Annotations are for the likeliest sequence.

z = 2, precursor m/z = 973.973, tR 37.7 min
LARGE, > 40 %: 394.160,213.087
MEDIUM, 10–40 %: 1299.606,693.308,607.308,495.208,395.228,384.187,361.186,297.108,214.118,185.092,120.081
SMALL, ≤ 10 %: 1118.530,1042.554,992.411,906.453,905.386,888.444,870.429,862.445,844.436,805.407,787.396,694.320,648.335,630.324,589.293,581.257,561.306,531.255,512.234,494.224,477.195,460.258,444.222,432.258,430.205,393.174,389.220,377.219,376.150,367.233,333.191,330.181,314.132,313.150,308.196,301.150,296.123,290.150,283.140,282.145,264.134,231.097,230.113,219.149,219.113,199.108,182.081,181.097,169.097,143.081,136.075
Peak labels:
ion	m/z
imm. F	120.081
imm. Y	136.075
b2+	143.081
y1+	182.081
b3+	214.118
internal SPP-H2O	264.134
internal SPP	282.145
internal AAF	290.150
internal DPT-H2O	296.123
y2+	297.108
internal PPL	308.196
internal DPT	314.132
a4+	333.191
b4+	361.186
y3-H2O+	376.150
internal AAFV	389.220
y3+	394.160
internal SPPL	395.228
a5+	432.258
b5+	460.258
y4-H2O+	477.195
y4+	495.208
internal PDPTT	512.234
b6+	561.306
internal PPLSPD	607.308
b7-H2O+	630.324
b7+	648.335
y6+	693.308
y8+	905.386
y9+	992.411
b11+	1042.554
y12+	1299.606
Rank 1: AAAFVTSPPLSPDPTTPDY
Confidence: very strong
Theoretical neutral mass: 1945.9309 Da; Intensity explained: 59%; Order not shown by the fragments: P8-L10, P12-D13, P14-T15

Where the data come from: The sample derives from Homo sapiens. Sample details: run type: fraction series; material: post-mortem brain tissue; clinical group: dementia; fraction: ERLIC fraction 16. For these spectra the fragmentation method was HCD.